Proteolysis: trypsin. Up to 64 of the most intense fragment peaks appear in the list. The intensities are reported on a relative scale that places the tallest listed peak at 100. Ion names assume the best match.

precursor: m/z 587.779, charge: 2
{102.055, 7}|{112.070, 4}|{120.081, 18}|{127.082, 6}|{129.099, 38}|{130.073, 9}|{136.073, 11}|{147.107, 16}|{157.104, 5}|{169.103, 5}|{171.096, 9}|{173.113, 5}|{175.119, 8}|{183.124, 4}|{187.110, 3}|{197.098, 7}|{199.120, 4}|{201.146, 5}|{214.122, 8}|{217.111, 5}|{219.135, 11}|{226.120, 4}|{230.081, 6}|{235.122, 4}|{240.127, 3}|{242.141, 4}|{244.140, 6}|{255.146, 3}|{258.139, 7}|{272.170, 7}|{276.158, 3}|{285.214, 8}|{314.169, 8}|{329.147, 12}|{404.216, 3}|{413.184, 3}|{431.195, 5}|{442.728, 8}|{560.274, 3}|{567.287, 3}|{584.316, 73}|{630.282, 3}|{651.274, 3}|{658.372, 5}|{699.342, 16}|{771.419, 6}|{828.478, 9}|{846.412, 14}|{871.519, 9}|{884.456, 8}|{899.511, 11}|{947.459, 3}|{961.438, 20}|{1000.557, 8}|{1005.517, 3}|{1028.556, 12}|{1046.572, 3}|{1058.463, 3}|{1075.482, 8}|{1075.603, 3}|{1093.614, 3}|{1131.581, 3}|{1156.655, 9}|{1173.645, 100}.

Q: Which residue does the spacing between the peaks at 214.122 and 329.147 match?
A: Gap: 115.025 | Match: aspartate (D) | Residue mass: 115.027

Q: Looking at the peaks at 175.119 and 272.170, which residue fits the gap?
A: The distance between the peaks is 97.051, which fits the residue mass of proline (P), 97.053.

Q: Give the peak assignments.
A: 175.119 (y_1) | 272.170 (y_2) | 584.316 (y_5) | 699.342 (y_6) | 846.412 (y_7) | 961.438 (y_8) | 1075.482 (y_9) | 214.122 (b_2) | 329.147 (b_3) | 255.146 (y_2-17) | 567.287 (y_5-17) | 1058.463 (y_9-17) | 120.081 (F immonium)

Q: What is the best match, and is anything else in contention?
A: {"VNDFDPTNPR": "very high"}

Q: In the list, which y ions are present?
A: y1, y2, y5, y6, y7, y8 and y9.